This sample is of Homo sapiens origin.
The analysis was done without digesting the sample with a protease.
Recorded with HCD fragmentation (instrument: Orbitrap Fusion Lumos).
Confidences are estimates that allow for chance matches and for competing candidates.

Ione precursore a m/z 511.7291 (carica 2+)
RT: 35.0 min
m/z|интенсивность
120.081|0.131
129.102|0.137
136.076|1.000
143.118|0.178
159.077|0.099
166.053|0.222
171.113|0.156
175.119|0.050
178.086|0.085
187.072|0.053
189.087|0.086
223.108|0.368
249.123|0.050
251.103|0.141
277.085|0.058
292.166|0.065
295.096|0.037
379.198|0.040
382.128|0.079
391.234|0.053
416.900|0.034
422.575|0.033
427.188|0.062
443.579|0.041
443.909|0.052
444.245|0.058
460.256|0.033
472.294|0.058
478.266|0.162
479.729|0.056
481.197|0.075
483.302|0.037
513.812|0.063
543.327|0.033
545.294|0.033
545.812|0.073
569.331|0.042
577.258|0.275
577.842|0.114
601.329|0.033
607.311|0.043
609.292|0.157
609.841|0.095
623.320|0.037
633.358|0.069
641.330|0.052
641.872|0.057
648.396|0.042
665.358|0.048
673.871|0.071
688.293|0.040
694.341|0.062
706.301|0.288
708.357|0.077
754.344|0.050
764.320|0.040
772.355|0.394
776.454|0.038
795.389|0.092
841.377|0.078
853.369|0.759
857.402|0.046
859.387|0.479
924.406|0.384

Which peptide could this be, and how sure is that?
YSYKVSEM(ox)
Match probability: 99%

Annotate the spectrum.
136.076 = imm(Y); 859.387 = y7; 772.355 = y6; 223.108 = a2; 166.053 = y1; 478.266 = internal-SYKV; 609.292 = y5; 251.103 = b2; 795.389 = y7-CH4SO; 382.128 = y3; 841.377 = y7-H2O; 708.357 = y6-CH4SO; 481.197 = y4; 292.166 = internal-YK; 277.085 = y2-H2O; 444.245 = internal-KVSE; 479.729 = precursor-CH4SO^2+; 391.234 = internal-YKV; 641.330 = b5; 754.344 = y6-H2O; 857.402 = b7; 379.198 = internal-SYK; 295.096 = y2; 623.320 = b5-H2O; 545.294 = y5-CH4SO

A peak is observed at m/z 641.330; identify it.
m/z: 641.330 | Ion: b5 | Description: the first 5 residues (YSYKV), charge 1+

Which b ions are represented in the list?
b2, b5 and b7.

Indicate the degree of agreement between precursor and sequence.
Against the calculated m/z of 511.7286, the error is +1.0 ppm.